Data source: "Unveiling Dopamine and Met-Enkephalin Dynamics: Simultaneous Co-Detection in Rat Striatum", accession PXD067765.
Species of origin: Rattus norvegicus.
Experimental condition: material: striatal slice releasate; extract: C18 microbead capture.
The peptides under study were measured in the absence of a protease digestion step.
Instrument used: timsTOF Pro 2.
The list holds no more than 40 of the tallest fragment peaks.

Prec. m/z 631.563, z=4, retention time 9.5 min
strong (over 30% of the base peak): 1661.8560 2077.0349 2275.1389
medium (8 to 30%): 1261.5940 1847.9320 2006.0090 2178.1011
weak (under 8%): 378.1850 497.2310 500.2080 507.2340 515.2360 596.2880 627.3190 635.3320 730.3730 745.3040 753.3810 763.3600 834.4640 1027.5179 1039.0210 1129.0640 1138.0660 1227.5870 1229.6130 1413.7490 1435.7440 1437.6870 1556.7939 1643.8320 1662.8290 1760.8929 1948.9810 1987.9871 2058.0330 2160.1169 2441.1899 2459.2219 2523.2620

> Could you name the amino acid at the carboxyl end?
Serine, S.

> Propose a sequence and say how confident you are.
TM(ox)PTAGTSVPEERQSTAKKEKGSS, secure, 99%

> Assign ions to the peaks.
500.2080: b5-H2O
507.2340: y5
515.2360: PTAGTS internal
635.3320: y6
745.3040: b8-H2O
834.4640: y8
1039.0210: y20²⁺
1129.0640: b21-NH3²⁺
1138.0660: y22²⁺
1435.7440: y13
1437.6870: b14-CH4SO
1643.8320: y15-H2O
1661.8560: y15
1760.8929: y16
1847.9320: y17
1948.9810: y18
1987.9871: y19-H2O
2006.0090: y19
2077.0349: y20
2178.1011: y21
2275.1389: y22

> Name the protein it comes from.
Diacylglycerol kinase beta (Dgkb, P49621), residues 377 to 400; the same sequence is also encoded elsewhere (other genes: 1).